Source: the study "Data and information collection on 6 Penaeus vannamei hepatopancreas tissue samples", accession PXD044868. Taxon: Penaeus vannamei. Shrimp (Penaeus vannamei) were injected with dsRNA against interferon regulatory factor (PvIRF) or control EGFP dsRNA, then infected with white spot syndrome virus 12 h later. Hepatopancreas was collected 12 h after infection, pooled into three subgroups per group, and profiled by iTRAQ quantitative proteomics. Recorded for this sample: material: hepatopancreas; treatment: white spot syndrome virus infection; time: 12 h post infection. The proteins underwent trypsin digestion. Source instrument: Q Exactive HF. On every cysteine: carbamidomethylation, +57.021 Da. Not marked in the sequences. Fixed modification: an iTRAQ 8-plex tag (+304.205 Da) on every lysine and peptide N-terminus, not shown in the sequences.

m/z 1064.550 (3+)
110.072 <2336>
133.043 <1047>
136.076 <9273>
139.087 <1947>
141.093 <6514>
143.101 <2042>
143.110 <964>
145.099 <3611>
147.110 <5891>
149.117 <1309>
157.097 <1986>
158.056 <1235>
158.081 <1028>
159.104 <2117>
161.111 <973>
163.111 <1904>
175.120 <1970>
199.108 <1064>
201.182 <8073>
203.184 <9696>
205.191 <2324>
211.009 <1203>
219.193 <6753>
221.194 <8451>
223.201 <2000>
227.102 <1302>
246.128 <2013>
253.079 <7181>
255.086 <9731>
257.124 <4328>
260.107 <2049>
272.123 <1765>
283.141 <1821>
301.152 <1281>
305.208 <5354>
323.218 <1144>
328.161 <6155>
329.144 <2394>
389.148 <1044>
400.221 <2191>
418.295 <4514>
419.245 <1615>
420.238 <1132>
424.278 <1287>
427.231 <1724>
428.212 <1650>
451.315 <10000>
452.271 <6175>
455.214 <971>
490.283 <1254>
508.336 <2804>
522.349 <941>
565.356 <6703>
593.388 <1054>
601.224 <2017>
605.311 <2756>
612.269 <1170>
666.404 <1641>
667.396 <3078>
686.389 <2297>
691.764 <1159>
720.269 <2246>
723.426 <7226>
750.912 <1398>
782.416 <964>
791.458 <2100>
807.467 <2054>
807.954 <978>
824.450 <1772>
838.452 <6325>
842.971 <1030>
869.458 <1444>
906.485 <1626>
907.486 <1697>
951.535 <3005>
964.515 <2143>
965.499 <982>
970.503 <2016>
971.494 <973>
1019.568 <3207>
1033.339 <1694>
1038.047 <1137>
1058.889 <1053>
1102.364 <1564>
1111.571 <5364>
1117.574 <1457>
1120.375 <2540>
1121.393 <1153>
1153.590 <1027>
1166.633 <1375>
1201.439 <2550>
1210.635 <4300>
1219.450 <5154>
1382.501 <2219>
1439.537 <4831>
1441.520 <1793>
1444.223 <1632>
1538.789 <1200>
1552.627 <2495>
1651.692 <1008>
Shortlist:
1) LYQDKDELAENFFTSDSEK	0.99
Modified residues: only the fixed ones
Calculated monoisotopic mass: 3190.6438 Da
Protein: Phospholipid/glycerol acyltransferase domain-containing protein (C7M84_010038, A0A423T5G3)
Species: Penaeus vannamei
Observed mass: 3190.628 Da
Stretches of unproven order: Y2-D4, K5-D6, S17-E18
Assignments: 136.076: imm. Y; 418.295: b1; 451.315: y1; 667.396: y3; 686.389: b6++; 750.912: b7++; 782.416: y4; 807.467: b8++; 824.450: b4; 842.971: b9++; 869.458: y5; 907.486: b10++; 964.515: b11++; 970.503: y6; 1038.047: b12++; 1058.889: precursor-NH3+++; 1111.571: b13++; 1117.574: y7; 1153.590: b14-NH3++